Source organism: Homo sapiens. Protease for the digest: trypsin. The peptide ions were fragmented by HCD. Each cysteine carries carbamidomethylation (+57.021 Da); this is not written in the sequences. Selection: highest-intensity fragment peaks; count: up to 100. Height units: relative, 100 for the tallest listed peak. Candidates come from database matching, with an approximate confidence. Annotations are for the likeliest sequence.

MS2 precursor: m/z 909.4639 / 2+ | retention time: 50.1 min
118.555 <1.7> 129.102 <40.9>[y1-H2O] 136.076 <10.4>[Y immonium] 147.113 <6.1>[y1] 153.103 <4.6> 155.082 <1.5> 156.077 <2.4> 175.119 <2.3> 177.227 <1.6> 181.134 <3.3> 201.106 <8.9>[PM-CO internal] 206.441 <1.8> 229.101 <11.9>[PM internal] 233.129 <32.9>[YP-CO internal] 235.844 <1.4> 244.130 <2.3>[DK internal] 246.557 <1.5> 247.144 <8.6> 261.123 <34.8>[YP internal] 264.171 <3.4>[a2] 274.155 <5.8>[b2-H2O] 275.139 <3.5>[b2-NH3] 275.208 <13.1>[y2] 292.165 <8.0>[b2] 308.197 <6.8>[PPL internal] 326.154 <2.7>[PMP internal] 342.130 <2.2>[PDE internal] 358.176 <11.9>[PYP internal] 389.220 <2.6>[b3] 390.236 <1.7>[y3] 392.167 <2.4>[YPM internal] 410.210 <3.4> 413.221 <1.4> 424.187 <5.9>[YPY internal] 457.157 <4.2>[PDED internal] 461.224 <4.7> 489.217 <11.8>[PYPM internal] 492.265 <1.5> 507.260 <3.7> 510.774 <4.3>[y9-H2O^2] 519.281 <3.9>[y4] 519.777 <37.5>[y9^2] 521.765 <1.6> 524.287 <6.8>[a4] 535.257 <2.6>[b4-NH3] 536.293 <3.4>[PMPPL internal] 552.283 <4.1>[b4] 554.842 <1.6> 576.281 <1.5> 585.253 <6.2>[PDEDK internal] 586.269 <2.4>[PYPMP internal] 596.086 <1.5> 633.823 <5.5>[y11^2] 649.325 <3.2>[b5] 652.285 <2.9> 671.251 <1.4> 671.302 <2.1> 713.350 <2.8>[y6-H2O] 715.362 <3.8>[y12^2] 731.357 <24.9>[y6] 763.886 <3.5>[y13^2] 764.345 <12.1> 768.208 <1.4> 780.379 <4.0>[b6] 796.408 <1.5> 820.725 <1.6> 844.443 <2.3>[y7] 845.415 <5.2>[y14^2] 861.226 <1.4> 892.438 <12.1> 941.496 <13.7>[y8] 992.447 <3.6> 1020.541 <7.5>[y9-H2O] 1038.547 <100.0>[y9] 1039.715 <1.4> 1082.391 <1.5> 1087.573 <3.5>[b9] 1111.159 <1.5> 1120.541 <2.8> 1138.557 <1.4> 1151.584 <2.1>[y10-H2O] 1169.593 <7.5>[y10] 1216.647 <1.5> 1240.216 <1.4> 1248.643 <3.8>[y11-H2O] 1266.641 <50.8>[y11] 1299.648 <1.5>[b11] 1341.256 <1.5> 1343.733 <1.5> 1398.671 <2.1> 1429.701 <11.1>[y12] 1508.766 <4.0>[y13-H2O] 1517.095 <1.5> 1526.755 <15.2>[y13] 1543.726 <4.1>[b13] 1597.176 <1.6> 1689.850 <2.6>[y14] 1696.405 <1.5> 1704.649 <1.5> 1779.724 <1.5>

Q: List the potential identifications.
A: KYPYPMPPLPDEDKK (secure, 99%)